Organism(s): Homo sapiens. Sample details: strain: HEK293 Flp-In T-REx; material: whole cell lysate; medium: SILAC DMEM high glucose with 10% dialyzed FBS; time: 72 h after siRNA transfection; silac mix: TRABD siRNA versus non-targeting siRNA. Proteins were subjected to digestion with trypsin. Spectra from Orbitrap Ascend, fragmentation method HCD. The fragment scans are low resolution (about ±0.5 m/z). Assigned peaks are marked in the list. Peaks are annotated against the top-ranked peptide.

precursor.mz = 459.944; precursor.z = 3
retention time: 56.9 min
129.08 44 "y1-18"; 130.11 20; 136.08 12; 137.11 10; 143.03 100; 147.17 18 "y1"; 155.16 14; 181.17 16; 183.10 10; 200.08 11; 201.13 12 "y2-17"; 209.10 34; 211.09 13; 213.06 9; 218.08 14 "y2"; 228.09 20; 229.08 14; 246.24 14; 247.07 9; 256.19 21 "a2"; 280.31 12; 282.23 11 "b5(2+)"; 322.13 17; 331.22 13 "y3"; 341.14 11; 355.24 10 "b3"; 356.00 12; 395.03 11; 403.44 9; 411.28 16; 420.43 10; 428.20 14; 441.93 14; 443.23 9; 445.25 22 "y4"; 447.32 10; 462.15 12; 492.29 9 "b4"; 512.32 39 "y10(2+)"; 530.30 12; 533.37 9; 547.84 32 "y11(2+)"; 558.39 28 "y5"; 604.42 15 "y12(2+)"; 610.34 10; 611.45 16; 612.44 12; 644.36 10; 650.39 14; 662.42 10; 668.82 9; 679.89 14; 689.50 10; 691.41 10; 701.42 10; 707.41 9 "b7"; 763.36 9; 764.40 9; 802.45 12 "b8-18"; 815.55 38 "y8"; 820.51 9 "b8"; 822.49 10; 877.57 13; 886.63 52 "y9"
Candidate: (+57.02)-LIAHAGSLLNLAK
Probability correct: 90%
Mods: carbamidomethylation on the N-terminus; Cleavages seen: 11 of 12; Taxon: Homo sapiens; Precursor neutral mass: 1376.810 Da; Stretches of unproven order: G6-S7